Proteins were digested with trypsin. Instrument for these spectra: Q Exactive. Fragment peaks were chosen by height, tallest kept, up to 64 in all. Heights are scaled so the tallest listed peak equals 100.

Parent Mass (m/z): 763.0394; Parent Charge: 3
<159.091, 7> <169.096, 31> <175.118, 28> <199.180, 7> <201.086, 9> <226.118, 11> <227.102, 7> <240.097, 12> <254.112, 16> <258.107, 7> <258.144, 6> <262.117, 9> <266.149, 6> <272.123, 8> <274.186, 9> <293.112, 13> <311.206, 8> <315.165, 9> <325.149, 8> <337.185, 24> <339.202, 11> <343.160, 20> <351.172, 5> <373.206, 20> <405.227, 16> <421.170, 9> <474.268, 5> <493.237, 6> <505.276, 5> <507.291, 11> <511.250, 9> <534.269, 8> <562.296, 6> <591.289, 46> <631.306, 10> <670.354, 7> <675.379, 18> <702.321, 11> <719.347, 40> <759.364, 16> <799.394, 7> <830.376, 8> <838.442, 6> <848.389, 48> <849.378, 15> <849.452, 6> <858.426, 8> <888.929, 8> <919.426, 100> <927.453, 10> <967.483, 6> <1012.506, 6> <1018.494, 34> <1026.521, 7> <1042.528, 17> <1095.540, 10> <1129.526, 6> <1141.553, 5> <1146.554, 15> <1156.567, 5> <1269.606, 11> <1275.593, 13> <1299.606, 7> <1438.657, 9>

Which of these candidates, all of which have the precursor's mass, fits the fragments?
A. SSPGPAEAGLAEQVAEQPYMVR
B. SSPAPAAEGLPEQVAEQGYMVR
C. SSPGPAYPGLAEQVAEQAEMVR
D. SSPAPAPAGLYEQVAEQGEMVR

D, SSPAPAPAGLYEQVAEQGEMVR.

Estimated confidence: near certain, 99%
Annotated peaks:
919.43 → y8
848.39 → y7
591.29 → y5
719.35 → y6
1018.49 → y9
169.10 → int PA
175.12 → y1
337.19 → int PAPA
343.16 → b4
405.23 → y3
254.11 → b3-H2O
1146.55 → y10
1275.59 → y11
293.11 → int YE
240.10 → int EQ-H2O
226.12 → int PAG
507.29 → int PAPAGL
1269.61 → b13
702.32 → y6-NH3
339.20 → int PAGL
631.31 → int PAGLYE
201.09 → int AE
1438.66 → y12
511.25 → b6
274.19 → y2
315.17 → a4
421.17 → int YEQ
272.12 → b3
888.93 → y16^2
830.38 → y7-H2O
534.27 → y4
325.15 → b4-H2O
258.11 → int EQ
493.24 → b6-H2O
1129.53 → y10-NH3
266.15 → int PAP
1012.51 → b11
351.17 → y6-H2O^2
1141.55 → b12
505.28 → int PAPAPA